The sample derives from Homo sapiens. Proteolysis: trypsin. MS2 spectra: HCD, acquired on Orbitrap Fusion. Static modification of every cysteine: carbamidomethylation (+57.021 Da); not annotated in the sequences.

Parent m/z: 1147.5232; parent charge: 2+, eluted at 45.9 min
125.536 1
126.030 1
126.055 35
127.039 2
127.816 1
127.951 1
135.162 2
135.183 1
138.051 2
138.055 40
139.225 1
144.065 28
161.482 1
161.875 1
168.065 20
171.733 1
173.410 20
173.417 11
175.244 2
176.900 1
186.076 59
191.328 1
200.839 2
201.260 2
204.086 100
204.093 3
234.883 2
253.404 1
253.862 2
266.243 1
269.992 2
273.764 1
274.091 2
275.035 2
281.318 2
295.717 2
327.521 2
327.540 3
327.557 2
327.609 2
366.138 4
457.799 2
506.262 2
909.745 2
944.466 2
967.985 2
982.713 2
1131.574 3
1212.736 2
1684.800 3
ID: unknown